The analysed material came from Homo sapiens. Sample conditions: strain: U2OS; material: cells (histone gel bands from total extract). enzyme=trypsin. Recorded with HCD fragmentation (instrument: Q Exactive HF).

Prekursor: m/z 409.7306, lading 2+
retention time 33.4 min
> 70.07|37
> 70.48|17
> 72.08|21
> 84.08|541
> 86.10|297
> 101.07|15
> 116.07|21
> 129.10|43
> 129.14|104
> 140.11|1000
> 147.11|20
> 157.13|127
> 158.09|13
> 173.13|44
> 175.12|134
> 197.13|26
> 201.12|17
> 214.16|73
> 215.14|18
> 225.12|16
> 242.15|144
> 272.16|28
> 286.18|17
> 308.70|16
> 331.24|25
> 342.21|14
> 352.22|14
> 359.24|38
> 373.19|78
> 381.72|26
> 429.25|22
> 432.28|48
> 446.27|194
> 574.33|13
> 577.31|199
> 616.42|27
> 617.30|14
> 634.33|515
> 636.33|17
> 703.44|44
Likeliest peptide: AVAMSK(+56.03)R [90%]
Monoisotopic mass: 817.4480 Da | Error: -1.7 ppm | Intensity explained: 23%
What each peak is:
> 70.07|37 ?
> 70.48|17 ?
> 72.08|21 Imm-V
> 84.08|541 ?
> 86.10|297 ?
> 101.07|15 ?
> 116.07|21 ?
> 129.10|43 ?
> 129.14|104 ?
> 140.11|1000 ?
> 147.11|20 ?
> 157.13|127 ?
> 158.09|13 y1-NH3
> 173.13|44 ?
> 175.12|134 y1
> 197.13|26 ?
> 201.12|17 ?
> 214.16|73 a3
> 215.14|18 ?
> 225.12|16 ?
> 242.15|144 b3
> 272.16|28 ?
> 286.18|17 ?
> 308.70|16 ?
> 331.24|25 ?
> 342.21|14 y2-NH3
> 352.22|14 ?
> 359.24|38 y2
> 373.19|78 b4
> 381.72|26 ?
> 429.25|22 y3-NH3
> 432.28|48 ?
> 446.27|194 y3
> 574.33|13 ?
> 577.31|199 y4
> 616.42|27 ?
> 617.30|14 ?
> 634.33|515 ?
> 636.33|17 ?
> 703.44|44 ?